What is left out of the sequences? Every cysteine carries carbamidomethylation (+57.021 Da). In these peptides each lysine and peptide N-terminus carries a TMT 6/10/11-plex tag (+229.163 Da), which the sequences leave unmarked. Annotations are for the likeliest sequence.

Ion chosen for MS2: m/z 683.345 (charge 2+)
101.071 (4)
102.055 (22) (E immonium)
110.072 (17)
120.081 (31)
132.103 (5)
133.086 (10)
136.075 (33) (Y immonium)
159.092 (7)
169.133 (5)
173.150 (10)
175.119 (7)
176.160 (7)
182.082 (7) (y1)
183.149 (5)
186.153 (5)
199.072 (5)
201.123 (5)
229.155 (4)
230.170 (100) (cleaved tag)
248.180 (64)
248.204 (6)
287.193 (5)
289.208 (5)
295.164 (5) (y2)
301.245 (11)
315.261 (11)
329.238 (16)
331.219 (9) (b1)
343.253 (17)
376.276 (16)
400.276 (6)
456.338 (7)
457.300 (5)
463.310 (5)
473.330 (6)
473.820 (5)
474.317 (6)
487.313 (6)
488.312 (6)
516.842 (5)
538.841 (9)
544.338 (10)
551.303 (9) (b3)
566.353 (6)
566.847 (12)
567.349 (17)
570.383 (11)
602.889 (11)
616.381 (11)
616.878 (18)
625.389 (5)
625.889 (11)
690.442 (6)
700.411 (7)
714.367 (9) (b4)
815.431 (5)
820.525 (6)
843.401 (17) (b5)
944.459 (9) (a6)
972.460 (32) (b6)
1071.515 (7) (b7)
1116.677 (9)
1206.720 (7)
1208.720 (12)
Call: TYGYEEVIY
Estimated confidence: 99%
Not ruled out: nothing close
PTMs: only the fixed ones; Formula: C62[13C]4H93N10[15N]O20; Calculated mass: 1364.6703 Da; Bonds covered: 7 of 8; Species: Equus caballus; Measured neutral mass: 1364.675 Da; Specificity: one end was not made by the enzyme

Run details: The sample is from Equus caballus. Sample conditions: material: saliva; mixed conditions: acute abdominal disease and healthy horses with pooled internal standard. Digested with trypsin. The instrument in this experiment was Q Exactive Plus.